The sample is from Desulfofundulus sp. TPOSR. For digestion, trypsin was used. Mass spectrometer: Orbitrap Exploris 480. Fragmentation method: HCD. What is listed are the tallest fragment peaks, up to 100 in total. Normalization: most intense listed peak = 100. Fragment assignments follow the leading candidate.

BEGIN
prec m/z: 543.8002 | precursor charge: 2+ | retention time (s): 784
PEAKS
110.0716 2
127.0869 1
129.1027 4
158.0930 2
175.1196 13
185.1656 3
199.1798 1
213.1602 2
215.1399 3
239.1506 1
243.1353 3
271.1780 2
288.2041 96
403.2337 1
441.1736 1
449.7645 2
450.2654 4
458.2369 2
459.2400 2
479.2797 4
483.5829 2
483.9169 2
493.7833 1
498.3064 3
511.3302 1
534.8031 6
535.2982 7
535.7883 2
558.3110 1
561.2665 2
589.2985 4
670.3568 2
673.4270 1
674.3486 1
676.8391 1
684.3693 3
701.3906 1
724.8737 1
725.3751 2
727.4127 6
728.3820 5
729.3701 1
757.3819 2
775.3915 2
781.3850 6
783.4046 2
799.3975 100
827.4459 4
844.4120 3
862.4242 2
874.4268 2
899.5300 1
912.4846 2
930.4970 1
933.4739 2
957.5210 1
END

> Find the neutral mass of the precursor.
The value is 1085.586 Da, the product of (m/z − 1.00728) and 2.

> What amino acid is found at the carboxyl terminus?
Arginine, R.

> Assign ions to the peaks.
158.0930 (y1-NH3), 175.1196 (y1), 185.1656 (internal LV-CO), 213.1602 (internal LV), 215.1399 (a2), 243.1353 (b2), 271.1780 (y2-NH3), 288.2041 (y2), 403.2337 (y3), 479.2797 (y8++), 498.3064 (b4), 589.2985 (y5), 684.3693 (b6), 781.3850 (b7-H2O), 799.3975 (b7), 827.4459 (y7-NH3), 912.4846 (b8)

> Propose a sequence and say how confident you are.
ELVRGEDIR, 98%

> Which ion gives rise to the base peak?
m/z 799.3975 = b7; the first 7 residues (ELVRGED), charge 1+.

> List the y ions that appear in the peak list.
y1, y2, y3, y5 and y8.

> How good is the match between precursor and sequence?
m/z (calc) = 543.7987; error = +2.7 ppm.